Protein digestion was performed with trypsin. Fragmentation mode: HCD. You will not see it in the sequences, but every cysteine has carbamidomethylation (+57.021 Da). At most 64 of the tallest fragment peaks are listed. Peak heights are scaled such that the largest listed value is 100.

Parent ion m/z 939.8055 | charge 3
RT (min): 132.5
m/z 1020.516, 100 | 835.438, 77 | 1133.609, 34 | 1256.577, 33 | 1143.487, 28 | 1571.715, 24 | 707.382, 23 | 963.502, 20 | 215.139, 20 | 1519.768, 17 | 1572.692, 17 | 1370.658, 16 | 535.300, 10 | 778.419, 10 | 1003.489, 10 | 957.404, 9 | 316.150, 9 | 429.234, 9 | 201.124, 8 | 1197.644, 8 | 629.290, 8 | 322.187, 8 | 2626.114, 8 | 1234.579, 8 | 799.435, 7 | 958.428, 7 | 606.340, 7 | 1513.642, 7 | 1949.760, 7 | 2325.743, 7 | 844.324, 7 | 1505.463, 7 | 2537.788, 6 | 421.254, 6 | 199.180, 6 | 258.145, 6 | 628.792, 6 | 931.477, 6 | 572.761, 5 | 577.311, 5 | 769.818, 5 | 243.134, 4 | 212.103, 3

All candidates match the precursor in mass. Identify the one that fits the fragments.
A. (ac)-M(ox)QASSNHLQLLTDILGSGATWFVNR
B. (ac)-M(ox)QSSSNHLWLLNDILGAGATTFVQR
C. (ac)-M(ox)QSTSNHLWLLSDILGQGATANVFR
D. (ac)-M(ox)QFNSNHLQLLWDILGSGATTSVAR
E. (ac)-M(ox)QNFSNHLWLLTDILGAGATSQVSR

C; (ac)-M(ox)QSTSNHLWLLSDILGQGATANVFR. In terms of matched b and y ions, the counts are 1 for A, 0 for B, 16 for C, 0 for D and 0 for E.

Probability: 99%
Assigned peaks:
internal-LS: 201.124
internal-LSD: 316.150
y2: 322.187
y3: 421.254
internal-LLSD: 429.234
y4: 535.300
y5: 606.340
b10²⁺: 628.792
b10²⁺ iso1: 629.290
y6: 707.382
y7: 778.419
y8: 835.438
b7: 844.324
b8: 957.404
y9: 963.502
y10-NH3: 1003.489
y10: 1020.516
y11: 1133.609
b9: 1143.487
b10: 1256.577
b13: 1571.715